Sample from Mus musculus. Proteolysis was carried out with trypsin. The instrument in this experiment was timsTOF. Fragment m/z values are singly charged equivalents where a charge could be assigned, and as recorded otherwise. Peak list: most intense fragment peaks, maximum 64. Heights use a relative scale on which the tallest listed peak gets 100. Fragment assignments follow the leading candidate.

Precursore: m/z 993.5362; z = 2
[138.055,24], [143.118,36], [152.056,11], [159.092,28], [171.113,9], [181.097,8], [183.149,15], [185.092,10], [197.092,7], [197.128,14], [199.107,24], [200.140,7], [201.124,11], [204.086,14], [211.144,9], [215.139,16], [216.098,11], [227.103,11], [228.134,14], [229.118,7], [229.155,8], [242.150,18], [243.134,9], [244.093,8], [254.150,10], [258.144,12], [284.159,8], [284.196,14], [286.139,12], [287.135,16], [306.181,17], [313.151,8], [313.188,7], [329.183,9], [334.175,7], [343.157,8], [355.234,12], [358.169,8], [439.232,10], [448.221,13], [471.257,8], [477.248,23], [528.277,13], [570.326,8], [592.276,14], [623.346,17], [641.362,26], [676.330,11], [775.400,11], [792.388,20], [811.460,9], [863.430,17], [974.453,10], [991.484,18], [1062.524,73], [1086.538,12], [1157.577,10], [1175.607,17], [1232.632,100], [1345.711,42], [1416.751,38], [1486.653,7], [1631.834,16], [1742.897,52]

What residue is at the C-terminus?
Residue: lysine (K).

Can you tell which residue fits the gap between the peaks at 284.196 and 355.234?
The gap equals 71.038 and corresponds to alanine (A), which has a residue mass of 71.037.

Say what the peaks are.
477.248 (y4+), 592.276 (y5+), 792.388 (y7+), 863.430 (y8+), 991.484 (y9+), 1062.524 (y10+), 1175.607 (y11+), 1232.632 (y12+), 1345.711 (y13+), 1416.751 (y14+), 1631.834 (y16+), 171.113 (b2+), 284.196 (b3+), 355.234 (b4+), 570.326 (b6+), 641.362 (b7+), 811.460 (b9+), 229.155 (y2-NH3+), 974.453 (y9-NH3+), 623.346 (b7-H2O+), 143.118 (a2+), 201.124 (internal-SL), 216.098 (internal-SQ), 229.118 (internal-LD), 242.150 (internal-GIA), 287.135 (internal-ASQ), 313.188 (internal-QAL), 329.183 (internal-GIAS), 358.169 (internal-ASQA)

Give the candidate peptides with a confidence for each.
IGIASQALGIAQASLDC[Carbamidomethyl]AVK, 99%

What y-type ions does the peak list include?
y4, y5, y7, y8, y9, y10, y11, y12, y13, y14 and y16.

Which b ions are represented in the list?
b2, b3, b4, b6, b7 and b9.